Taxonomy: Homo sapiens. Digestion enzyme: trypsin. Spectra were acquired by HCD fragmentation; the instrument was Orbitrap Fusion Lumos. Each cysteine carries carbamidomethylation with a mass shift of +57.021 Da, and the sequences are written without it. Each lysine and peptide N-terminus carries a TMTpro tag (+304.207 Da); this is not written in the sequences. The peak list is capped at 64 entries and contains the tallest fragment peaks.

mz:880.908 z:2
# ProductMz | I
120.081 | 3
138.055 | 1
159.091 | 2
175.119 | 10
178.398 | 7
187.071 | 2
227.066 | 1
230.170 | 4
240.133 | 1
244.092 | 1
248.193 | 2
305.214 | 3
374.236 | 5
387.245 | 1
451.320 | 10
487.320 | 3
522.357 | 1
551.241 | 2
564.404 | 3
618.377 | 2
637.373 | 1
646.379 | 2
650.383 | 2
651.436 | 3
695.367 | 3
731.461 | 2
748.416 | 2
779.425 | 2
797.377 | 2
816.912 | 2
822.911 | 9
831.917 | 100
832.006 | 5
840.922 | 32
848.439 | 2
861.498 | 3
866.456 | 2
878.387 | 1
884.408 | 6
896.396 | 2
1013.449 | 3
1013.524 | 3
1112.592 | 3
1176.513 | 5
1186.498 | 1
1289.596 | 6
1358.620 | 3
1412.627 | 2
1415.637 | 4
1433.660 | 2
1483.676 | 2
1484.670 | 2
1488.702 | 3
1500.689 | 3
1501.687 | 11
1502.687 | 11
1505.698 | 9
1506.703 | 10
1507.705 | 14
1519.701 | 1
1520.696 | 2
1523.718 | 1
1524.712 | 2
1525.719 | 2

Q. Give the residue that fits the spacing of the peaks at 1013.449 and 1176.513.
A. The gap is 163.064, which matches tyrosine (Y), residue mass 163.063.

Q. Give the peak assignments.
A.
| m/z | ion |
|---|---|
| 175.119 | y1 |
| 551.241 | y5 |
| 797.377 | y7 |
| 884.408 | y8 |
| 1013.449 | y9 |
| 1176.513 | y10 |
| 1289.596 | y11 |
| 487.320 | b2-H3PO4 |
| 650.383 | b3-H3PO4 |
| 779.425 | b4-H3PO4 |
| 866.456 | b5-H3PO4 |
| 1013.524 | b6-H3PO4 |
| 1112.592 | b7-H3PO4 |
| 1488.702 | b11-H3PO4 |
| 831.917 | p-H3PO4++ |
| 120.081 | imm. F |
| 305.214 | whole tag |

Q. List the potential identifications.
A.
#1 S[Phospho]LYESFVSSSDR | 0.99

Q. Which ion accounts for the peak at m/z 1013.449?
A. The signal at m/z 1013.449 is annotated y9: the last 9 residues (ESFVSSSDR), charge 1+.

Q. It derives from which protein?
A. Negative elongation factor E (NELFE, P18615), residues 131 to 142.

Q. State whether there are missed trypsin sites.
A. None present.

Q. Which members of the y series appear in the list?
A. y1, y5, y7, y8, y9, y10 and y11.